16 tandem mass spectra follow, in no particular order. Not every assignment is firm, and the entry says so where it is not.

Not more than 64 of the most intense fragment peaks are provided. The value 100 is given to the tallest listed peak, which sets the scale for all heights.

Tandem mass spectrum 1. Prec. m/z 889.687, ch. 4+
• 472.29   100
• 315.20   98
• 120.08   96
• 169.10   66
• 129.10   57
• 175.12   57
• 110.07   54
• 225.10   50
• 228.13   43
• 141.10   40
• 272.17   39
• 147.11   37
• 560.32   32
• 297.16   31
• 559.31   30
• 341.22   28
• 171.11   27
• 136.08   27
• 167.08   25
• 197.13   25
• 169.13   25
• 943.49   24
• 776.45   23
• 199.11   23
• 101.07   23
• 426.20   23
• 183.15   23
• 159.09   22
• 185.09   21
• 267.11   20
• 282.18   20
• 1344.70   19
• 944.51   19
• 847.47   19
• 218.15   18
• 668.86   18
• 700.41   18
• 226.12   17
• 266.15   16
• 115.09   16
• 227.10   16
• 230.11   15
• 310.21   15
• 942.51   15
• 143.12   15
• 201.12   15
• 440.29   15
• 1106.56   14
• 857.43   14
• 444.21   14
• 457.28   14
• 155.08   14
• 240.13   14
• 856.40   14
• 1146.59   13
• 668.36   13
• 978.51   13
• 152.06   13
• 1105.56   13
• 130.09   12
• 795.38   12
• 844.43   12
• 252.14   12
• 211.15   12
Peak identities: y1 +R = 175.12 | y4 +PSL = 472.29 | y6 +ID = 700.41 | y7 +F = 847.47 | y8 +M = 978.51 | y10 +PA = 1146.59 | y12 +PT = 1344.70 | y32^4+ = 857.43 | b4 = 444.21 | y4-17^2+ = 228.13 | b4-18 = 426.20 | a1 = 101.07 | a2 = 230.11 | int. PAQ = 297.16 | imm(F) = 120.08
Peptide call: QESVPQGS(+79.97)PEQAILSPAQPSVPTPAMFIDPSLR isolated at M+1 (60%); or QESVPQGSPEQAILS(+79.97)PAQPSVPTPAMFIDPSLR isolated at M+1 (15%)

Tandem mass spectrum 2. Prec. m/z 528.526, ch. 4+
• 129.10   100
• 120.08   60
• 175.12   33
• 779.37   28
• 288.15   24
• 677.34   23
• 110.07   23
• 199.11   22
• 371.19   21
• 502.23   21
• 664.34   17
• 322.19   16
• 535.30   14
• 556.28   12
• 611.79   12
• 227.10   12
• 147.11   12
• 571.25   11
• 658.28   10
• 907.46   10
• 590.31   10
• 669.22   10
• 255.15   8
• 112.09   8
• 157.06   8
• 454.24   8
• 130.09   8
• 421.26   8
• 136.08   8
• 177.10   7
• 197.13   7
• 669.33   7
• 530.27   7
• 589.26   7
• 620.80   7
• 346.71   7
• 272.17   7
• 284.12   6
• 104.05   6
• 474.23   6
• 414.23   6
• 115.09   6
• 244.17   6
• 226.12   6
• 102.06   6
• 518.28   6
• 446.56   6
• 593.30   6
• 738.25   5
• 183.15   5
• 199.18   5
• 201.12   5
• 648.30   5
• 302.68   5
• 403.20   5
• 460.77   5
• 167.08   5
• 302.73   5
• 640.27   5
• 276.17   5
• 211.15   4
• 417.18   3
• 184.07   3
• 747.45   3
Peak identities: y1 +R = 175.12 | y2 +P = 272.17 | y5 +GFN = 590.31 | y6 +S = 677.34 | y2-17 = 255.15 | b6-18^2+ = 276.17 | imm(R-17) = 112.09 | imm(F) = 120.08
Peptide call: KLGGGRIS(+79.97)PTSSIVSGFNPR isolated at M+1 (45%); or KLGGGRISPTSS(+79.97)IVSGFNPR isolated at M+1 (5%); or KLGGGRISPTS(+79.97)SIVSGFNPR isolated at M+1 (5%)

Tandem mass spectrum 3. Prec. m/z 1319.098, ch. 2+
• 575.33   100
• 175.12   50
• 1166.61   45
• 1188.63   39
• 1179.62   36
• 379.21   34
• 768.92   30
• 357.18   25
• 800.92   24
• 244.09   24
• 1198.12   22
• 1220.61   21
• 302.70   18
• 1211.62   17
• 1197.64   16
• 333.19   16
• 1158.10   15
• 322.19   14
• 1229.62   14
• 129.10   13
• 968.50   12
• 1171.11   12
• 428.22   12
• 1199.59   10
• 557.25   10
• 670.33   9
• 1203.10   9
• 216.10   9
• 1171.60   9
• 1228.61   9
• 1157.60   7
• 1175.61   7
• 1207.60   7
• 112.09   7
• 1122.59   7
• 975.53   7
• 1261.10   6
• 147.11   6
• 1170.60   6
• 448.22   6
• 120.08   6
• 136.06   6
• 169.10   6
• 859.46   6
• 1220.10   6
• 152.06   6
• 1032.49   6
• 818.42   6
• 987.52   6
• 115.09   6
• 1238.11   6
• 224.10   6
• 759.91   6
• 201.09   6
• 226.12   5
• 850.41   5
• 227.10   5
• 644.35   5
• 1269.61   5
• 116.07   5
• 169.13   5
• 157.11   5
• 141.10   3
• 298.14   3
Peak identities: y1 +R = 175.12 | y2 +F = 322.19 | y3 +G = 379.21 | y5 +PV = 575.33 | b2 +NE = 244.09 | b3 +L = 357.18 | b4 +A = 428.22 | b6 +EL = 670.33 | y1-18 = 157.11 | y6-98 = 644.35 | y10-98 = 1032.49 | y15-98^2+ = 800.92 | a2 = 216.10 | parent-98^2+ = 1269.61 | imm(R-17) = 112.09 | imm(F) = 120.08
Peptide call: NELAELTS(+79.97)PTLTRPGSM(+15.99)S(+79.97)PVGFR isolated at M+1 (80%); or NELAELT(+79.97)SPTLTRPGSM(+15.99)S(+79.97)PVGFR isolated at M+1 (10%)

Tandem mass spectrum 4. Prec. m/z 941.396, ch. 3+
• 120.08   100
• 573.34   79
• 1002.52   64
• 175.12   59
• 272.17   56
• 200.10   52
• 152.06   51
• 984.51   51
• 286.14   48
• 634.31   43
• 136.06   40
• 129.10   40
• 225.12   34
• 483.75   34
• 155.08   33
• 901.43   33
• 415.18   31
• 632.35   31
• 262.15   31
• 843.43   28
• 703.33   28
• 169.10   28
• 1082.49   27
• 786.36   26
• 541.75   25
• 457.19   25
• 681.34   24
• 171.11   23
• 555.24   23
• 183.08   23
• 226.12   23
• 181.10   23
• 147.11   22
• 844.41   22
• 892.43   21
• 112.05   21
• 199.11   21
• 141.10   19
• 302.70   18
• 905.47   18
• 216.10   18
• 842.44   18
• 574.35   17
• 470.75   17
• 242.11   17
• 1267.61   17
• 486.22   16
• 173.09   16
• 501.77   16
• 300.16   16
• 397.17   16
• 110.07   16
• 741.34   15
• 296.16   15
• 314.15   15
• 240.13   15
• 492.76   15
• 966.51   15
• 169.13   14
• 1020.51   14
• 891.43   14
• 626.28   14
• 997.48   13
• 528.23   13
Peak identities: no assignments
Peptide call: unassigned

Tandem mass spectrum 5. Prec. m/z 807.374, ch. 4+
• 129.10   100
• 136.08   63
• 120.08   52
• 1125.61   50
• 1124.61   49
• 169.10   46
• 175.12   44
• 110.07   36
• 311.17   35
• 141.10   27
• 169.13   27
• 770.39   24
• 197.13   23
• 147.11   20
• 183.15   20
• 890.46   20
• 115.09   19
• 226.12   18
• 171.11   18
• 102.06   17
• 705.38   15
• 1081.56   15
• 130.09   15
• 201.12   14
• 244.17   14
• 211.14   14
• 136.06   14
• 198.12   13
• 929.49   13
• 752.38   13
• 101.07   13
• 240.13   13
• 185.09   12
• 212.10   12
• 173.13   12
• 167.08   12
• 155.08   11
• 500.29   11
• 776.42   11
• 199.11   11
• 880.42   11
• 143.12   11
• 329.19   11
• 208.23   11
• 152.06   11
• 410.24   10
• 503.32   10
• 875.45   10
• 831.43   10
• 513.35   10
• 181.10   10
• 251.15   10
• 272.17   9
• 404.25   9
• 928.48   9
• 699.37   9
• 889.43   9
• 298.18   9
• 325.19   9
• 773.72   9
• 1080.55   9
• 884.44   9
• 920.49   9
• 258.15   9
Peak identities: y1 +K = 147.11 | y3 +KE = 404.25 | y4 +V = 503.32 | y6 +SD = 705.38 | y7 +A = 776.42 | y8 +N = 890.46 | y1-18 = 129.10 | y1-17 = 130.09 | y2-18 = 258.15 | b2-18 = 198.12 | b2-17 = 199.11 | b17-98^2+ = 889.43 | imm(E) = 102.06 | imm(F) = 120.08 | imm(Y) = 136.08
Peptide call: KSFDAS(+79.97)AANVRPFSESTPAYENASDVKEK isolated at M+1 (25%); or KSFDASAANVRPFSEST(+79.97)PAYENASDVKEK isolated at M+1 (20%); or KS(+79.97)FDASAANVRPFSESTPAYENASDVKEK isolated at M+1 (15%); or KSFDASAANVRPFSES(+79.97)TPAYENASDVKEK isolated at M+1 (15%)

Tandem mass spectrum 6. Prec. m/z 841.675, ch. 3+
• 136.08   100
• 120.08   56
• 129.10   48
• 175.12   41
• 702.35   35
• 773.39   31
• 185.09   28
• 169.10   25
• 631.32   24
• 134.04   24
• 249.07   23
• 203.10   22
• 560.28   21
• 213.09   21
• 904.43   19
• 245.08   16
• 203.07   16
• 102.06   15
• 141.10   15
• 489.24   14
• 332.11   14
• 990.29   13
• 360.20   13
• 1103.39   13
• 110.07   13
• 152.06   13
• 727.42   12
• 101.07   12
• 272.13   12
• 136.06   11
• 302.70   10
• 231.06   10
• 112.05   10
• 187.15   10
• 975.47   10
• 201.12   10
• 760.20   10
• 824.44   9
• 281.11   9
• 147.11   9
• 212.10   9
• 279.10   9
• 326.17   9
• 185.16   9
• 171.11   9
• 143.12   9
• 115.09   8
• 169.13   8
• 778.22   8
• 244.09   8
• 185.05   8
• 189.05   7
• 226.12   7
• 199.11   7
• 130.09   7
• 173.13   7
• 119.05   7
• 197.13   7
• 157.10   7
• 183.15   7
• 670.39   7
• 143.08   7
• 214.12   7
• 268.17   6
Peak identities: y1 +R = 175.12 | y3 +AN = 360.20 | y4 +E = 489.24 | y5 +A = 560.28 | y6 +A = 631.32 | y7 +A = 702.35 | y8 +A = 773.39 | y9 +M = 904.43 | y10 +A = 975.47 | b2 +RD = 272.13 | b6 = 778.22 | b8 +PD = 990.29 | b9 +L = 1103.39 | b6-18 = 760.20 | int. AAA = 214.12 | int. PDL = 326.17 | int. SDE = 332.11 | imm(E) = 102.06
Peptide call: RDS(+79.97)S(+79.97)TAPDLISDEAMAAAAEANR isolated at M+1 (55%); or RDS(+79.97)ST(+79.97)APDLISDEAMAAAAEANR isolated at M+1 (15%); or RDSS(+79.97)T(+79.97)APDLISDEAMAAAAEANR isolated at M+1 (15%)

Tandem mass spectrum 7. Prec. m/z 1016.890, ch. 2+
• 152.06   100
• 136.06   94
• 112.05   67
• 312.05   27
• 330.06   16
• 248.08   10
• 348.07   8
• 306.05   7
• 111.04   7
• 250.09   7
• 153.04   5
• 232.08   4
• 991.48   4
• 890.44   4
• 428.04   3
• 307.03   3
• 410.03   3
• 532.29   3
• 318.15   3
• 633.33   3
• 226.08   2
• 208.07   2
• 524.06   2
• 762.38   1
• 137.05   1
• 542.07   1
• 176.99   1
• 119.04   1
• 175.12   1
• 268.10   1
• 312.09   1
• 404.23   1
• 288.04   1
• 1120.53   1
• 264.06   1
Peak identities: y1 +R = 175.12 | y4 +GTA = 404.23 | y6 +GA = 532.29 | y7 +T = 633.33 | y8 +E = 762.38 | y10 +GA = 890.44 | y11 +T = 991.48 | y12 +E = 1120.53
Peptide call: AGGNSS(+79.97)DDEETGAETGAGTAR (45%); or AGGNS(+79.97)SDDEETGAETGAGTAR (40%)

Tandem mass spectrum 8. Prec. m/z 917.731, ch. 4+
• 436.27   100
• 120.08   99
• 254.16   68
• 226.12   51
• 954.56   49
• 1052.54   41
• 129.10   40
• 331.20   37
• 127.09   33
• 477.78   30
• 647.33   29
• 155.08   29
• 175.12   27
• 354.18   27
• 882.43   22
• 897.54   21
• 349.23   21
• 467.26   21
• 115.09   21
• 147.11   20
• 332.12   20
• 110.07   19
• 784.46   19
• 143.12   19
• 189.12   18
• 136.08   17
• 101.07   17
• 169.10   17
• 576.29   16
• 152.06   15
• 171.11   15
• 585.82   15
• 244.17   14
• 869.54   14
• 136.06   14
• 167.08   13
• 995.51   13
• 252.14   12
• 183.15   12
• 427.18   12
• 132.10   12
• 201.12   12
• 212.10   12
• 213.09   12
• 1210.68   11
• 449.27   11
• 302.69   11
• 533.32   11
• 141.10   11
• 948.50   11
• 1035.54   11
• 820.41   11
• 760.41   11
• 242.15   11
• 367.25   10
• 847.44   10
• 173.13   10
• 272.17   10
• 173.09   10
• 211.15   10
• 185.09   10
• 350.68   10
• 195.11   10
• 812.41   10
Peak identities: y1 +L = 132.10 | y2 +G = 189.12 | b2 +RP = 254.16 | b3 +L = 367.25 | b8 = 882.43 | b9 +L = 995.51 | b10 +G = 1052.54 | y2-18 = 171.11 | y23-98^2+ = 1210.68 | b3-18 = 349.23 | b3-18^2+ = 175.12 | b4-98 = 436.27 | b5-98 = 533.32 | b8-98 = 784.46 | b9-98 = 897.54 | b9-98^2+ = 449.27 | b10-98 = 954.56 | b10-98^2+ = 477.78 | int. PGG = 212.10 | int. PPG = 252.14 | int. QPQ = 354.18 | int. PQQL = 467.26 | imm(Q) = 101.07
Peptide call: RPLS(+79.97)PPPGLGPPGGQQGLPIRS(+79.97)PEKPQPQQLIGL isolated at M+1 (90%)
Modified residues: phosphorylation on S4 and phosphorylation on S22
Calculated monoisotopic mass: 3665.8848 Da

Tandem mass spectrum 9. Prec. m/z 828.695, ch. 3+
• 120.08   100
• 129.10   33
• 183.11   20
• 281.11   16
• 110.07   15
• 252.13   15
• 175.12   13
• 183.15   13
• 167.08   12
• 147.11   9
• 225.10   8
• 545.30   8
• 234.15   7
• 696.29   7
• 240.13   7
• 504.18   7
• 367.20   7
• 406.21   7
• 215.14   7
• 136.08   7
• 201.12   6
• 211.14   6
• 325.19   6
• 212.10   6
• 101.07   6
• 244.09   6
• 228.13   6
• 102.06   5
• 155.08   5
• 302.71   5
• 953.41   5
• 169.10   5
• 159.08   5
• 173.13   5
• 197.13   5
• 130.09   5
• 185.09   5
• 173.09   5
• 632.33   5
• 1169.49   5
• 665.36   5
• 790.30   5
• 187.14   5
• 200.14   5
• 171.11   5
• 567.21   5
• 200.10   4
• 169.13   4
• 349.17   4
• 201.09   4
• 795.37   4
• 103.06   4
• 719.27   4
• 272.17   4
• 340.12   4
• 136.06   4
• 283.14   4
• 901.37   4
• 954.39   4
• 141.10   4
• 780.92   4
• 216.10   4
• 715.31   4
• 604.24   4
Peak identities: y1 +K = 147.11 | y3 +GY = 367.20 | y6 +NAL = 665.36 | b2 +SH = 225.10 | b3 +D = 340.12 | b7 = 696.29 | b8 +V = 795.37 | b23^2+ = 1169.49 | y1-18 = 129.10 | y1-17 = 130.09 | b18-18^2+ = 901.37 | imm(E) = 102.06 | imm(H) = 110.07 | imm(Y) = 136.08
Peptide call: SHDLGGEVASAS(+79.97)DGDDLLNALGYK (30%); or SHDLGGEVAS(+79.97)ASDGDDLLNALGYK (25%)

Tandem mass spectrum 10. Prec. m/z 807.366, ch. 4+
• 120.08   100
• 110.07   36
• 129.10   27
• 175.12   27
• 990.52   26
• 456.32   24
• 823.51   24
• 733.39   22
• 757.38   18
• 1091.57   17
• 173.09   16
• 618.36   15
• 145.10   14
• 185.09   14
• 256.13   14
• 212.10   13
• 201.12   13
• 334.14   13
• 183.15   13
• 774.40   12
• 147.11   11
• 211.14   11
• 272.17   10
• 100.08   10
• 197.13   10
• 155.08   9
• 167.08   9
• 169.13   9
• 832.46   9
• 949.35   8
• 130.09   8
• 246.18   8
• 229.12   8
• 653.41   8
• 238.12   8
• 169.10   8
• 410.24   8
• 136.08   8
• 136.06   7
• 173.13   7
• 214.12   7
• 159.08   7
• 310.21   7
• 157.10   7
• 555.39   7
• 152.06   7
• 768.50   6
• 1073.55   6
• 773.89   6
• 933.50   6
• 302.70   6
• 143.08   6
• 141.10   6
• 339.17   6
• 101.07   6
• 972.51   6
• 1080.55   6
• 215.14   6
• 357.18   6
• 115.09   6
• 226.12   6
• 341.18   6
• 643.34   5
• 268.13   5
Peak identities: y1 +R = 175.12 | y5 = 618.36 | y6 +D = 733.39 | y7 +V = 832.46 | y8 +T = 933.50 | y9 +G = 990.52 | y10 +T = 1091.57 | b2 +AT = 173.09 | y9-18 = 972.51 | y10-18 = 1073.55 | b2-18 = 155.08 | b3-18 = 256.13 | b4-18 = 357.18 | a2 = 145.10 | int. SA = 159.08 | int. TV-28 = 173.13 | int. LT-18 = 197.13 | int. TV = 201.12 | int. LT = 215.14 | int. DL = 229.12 | int. FAD = 334.14 | imm(Q) = 101.07 | imm(H) = 110.07 | imm(F) = 120.08
Peptide call: ATTTAT(+79.97)PPHNDSADDLFADLTGTVDQTTIR isolated at M+1 (50%); or ATTTATPPHNDS(+79.97)ADDLFADLTGTVDQTTIR isolated at M+1 (15%); or ATT(+79.97)TATPPHN(+0.98)DSADDLFADLTGTVDQTTIR (15%)

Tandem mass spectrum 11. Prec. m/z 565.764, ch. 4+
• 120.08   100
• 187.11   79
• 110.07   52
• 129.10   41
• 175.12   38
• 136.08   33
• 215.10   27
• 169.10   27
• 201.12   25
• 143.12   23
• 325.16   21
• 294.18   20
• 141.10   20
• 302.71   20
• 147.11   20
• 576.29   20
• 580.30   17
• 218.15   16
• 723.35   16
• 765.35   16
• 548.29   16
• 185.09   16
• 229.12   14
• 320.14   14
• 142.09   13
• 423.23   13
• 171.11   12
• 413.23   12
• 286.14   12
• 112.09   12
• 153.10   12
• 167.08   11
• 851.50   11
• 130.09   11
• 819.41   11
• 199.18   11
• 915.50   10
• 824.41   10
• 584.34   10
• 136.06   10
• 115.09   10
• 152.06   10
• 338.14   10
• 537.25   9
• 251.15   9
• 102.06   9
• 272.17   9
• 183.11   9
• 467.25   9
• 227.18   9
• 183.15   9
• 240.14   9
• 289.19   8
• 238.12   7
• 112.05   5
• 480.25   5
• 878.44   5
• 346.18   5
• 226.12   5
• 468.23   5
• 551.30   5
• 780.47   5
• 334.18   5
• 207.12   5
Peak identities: y1 +R = 175.12 | y3 +NG = 346.18 | y5 +PH = 580.30 | b2 +LD = 229.12 | b7 = 765.35 | b8 +L = 878.44 | y6-98^2+ = 325.16 | a2 = 201.12 | imm(H) = 110.07 | imm(R-17) = 112.09
Peptide call: LDLDGHNLPPSPAPSS(+79.97)PHNGR isolated at M+2 (15%); or LDLDGHNLPPS(+79.97)PAPSSPHNGR isolated at M+2 (10%)

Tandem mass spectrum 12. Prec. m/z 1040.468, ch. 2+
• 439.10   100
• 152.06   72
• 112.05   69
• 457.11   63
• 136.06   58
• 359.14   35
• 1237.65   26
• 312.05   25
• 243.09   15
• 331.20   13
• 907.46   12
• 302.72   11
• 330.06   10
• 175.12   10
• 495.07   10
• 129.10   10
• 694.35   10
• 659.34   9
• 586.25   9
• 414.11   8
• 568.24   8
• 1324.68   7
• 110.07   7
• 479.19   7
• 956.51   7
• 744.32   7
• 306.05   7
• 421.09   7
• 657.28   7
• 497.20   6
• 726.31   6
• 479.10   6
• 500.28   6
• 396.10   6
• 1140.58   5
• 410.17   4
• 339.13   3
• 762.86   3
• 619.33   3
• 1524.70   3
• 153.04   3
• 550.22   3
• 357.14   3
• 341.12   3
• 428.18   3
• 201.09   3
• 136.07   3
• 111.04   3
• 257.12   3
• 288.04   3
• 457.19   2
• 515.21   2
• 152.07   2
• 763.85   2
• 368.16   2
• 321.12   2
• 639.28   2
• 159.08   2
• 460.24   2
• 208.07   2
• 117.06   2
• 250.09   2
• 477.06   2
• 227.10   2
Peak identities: y3 +PSK = 331.20 | y4 +E = 460.24 | y6 +AQ = 659.34 | y9 +PTV = 956.51 | y11 +PS = 1140.58 | y12 +P = 1237.65 | y12^2+ = 619.33 | y13 +S = 1324.68 | b2 +AE = 201.09 | y1-18 = 129.10 | b4-18 = 357.14 | b5-18 = 428.18 | b6-98 = 515.21 | b7-98 = 586.25 | b8-98 = 657.28 | b9-98 = 744.32
Peptide call: AESSAS(+79.97)AASPPSPTVAQEPSK isolated at M+1 (65%); or AESS(+79.97)ASAASPPSPTVAQEPSK isolated at M+1 (15%); or AES(+79.97)SASAASPPSPTVAQEPSK isolated at M+1 (5%)

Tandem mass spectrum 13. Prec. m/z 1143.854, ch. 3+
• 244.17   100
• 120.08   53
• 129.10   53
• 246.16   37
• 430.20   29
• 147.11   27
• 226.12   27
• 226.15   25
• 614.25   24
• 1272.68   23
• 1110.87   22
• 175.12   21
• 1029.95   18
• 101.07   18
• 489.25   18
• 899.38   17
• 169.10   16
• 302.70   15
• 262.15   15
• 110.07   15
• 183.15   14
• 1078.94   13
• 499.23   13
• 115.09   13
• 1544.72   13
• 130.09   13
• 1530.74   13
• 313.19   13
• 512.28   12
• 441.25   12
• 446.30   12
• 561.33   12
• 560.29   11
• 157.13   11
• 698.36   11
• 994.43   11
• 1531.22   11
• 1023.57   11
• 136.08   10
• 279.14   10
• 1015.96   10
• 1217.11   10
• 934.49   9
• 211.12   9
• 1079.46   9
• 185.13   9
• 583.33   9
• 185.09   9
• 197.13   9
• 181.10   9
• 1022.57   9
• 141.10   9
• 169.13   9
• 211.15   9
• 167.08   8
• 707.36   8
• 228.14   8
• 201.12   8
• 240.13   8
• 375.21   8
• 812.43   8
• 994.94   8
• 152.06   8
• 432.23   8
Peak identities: y1 +K = 147.11 | y2 +P = 244.17 | y3 +M = 375.21 | y4 +G = 432.23 | y5 +G = 489.25 | y6 +A = 560.29 | y7 +F = 707.36 | y10 +GGL = 934.49 | y13 +PQL = 1272.68 | b4 = 430.20 | b21^2+ = 1078.94 | y1-18 = 129.10 | y1-17 = 130.09 | y2-18 = 226.15 | b2-17 = 211.12 | b5-98 = 499.23 | b6-98 = 614.25 | b9-98 = 899.38 | b20-98^2+ = 994.43 | b21-98^2+ = 1029.95 | parent-98^3+ = 1110.87 | int. AP-28 = 141.10 | int. AP = 169.10 | int. PQ = 226.12 | int. LGG = 228.14 | int. AAP = 240.13 | imm(Q) = 101.07 | imm(F) = 120.08
Peptide call: ARSDS(+79.97)DVADRNQGGSTGMEAAPQLGGLFAGGMPK isolated at M+1 (85%)
Modified residues: phosphorylation on S5
Calculated monoisotopic mass: 3427.5286 Da

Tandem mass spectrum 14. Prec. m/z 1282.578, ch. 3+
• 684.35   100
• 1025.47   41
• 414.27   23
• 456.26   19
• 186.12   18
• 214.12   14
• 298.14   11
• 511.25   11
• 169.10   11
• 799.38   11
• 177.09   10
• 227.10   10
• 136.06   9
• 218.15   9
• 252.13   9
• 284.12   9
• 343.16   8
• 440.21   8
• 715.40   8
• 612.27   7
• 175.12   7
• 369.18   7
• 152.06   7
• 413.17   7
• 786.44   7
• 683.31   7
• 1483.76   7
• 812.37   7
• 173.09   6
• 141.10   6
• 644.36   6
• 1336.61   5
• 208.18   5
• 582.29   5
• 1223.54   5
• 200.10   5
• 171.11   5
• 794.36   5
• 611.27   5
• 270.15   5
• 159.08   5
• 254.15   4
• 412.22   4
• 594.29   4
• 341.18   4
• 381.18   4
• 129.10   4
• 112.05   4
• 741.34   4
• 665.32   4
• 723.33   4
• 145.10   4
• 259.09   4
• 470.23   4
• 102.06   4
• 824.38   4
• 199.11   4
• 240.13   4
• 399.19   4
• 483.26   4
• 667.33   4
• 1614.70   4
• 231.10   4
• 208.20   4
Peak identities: y2 +AK = 218.15 | y4 +PV = 414.27 | y6 +TE = 644.36 | y7 +A = 715.40 | y8 +A = 786.44 | y15 = 1483.76 | b2 +AP = 169.10 | b3 +E = 298.14 | b4 +A = 369.18 | b5 +A = 440.21 | b6 +A = 511.25 | b7 +A = 582.29 | b9 +TE = 812.37 | y1-18 = 129.10 | y16-17^2+ = 824.38 | b8-18 = 665.32 | b9-18 = 794.36 | a2 = 141.10 | a3 = 270.15 | a4 = 341.18 | a5 = 412.22 | a6 = 483.26 | int. AAA = 214.12 | int. PAA = 240.13 | int. EAAA = 343.16 | int. ATEP = 399.19 | int. PATEA = 470.23 | imm(E) = 102.06
Peptide call: APEAAAATEPATEAAAETPATEET(+79.97)PAATEEVAATEPVAK isolated at M+1 (40%); or APEAAAATEPATEAAAET(+79.97)PATEETPAATEEVAATEPVAK isolated at M+1 (30%); or APEAAAATEPATEAAAETPATEETPAAT(+79.97)EEVAATEPVAK isolated at M+1 (5%)

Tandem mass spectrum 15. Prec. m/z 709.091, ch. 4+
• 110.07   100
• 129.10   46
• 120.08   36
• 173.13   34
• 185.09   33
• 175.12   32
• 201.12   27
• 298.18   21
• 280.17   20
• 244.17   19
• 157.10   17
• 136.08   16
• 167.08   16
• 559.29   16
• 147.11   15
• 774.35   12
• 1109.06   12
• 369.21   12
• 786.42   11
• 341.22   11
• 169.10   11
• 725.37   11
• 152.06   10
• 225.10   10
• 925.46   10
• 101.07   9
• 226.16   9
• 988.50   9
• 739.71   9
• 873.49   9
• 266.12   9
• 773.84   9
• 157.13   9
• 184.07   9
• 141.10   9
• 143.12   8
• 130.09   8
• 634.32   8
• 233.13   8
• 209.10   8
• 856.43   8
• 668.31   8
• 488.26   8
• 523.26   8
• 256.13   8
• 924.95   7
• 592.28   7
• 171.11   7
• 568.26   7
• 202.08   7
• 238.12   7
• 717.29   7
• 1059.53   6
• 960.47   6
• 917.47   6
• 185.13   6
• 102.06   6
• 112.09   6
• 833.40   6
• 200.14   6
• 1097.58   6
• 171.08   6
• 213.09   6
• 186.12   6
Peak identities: y1 +R = 175.12 | y4 +GQQ = 488.26 | y5 +A = 559.29 | y7 +NL = 786.42 | y8 +M = 917.47 | y9 +A = 988.50 | y10 +A = 1059.53 | y12^2+ +HA = 634.32 | y23^3+ = 856.43 | b2 +HQ = 266.12 | b14^3+ = 568.26 | y14-18^2+ = 725.37 | b13-18^2+ = 774.35 | int. PLS-18 = 280.17 | int. PLS = 298.18 | imm(Q) = 101.07 | imm(H) = 110.07 | imm(R-17) = 112.09
Peptide call: HQT(+79.97)PQRTPNQPLSHAAAMNLAGQQR isolated at M+1 (35%); or HQTPQRTPNQPLS(+79.97)HAAAMNLAGQQR isolated at M+1 (25%); or HQTPQRT(+79.97)PNQPLSHAAAMNLAGQQR isolated at M+1 (20%); or HQTPQRTPN(+0.98)QPLS(+79.97)HAAAMNLAGQQR (5%)

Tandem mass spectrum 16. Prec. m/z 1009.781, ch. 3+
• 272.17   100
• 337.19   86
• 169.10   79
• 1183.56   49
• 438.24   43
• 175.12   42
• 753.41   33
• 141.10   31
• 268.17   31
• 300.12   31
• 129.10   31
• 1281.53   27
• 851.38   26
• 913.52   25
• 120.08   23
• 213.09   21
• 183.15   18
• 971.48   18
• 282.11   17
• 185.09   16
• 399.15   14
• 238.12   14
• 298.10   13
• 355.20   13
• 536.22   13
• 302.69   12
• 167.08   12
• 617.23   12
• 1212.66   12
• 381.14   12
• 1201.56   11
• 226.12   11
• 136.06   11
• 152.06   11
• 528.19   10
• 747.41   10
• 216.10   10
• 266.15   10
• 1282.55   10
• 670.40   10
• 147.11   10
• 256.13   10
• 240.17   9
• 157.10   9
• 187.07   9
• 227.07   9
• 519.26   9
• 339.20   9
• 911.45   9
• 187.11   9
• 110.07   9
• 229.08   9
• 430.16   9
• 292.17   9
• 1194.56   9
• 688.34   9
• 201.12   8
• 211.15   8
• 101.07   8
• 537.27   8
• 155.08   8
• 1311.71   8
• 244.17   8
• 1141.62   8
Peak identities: y1 +R = 175.12 | y2 +P = 272.17 | y4 +PS(+79.97) = 536.22 | y7 +PFA = 851.38 | y11 = 1281.53 | b2 +DA = 187.07 | y4-98 = 438.24 | y7-98 = 753.41 | y9-98 = 971.48 | y11-98 = 1183.56 | b5-98 = 430.16 | b13-98 = 1194.56 | int. PAV = 268.17 | int. PDS-18 = 282.11 | int. PDS = 300.12 | int. PAVS = 355.20 | imm(F) = 120.08
Peptide call: DASSS(+79.97)PSPTATPIPAVSVPDSMPFAPS(+79.97)PR isolated at M+1 (30%); or DASSSPS(+79.97)PTATPIPAVSVPDSMPFAPS(+79.97)PR isolated at M+1 (15%); or DASSSPSPTAT(+79.97)PIPAVSVPDSMPFAPS(+79.97)PR isolated at M+1 (15%); or DASSSPSPTATPIPAVS(+79.97)VPDSMPFAPS(+79.97)PR isolated at M+1 (10%)

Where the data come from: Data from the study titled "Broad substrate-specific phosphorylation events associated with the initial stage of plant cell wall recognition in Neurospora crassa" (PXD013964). The specimen is from Neurospora crassa. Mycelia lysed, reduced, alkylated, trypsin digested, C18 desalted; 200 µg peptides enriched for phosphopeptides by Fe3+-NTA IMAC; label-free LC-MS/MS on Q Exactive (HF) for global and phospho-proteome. The sample was digested using trypsin.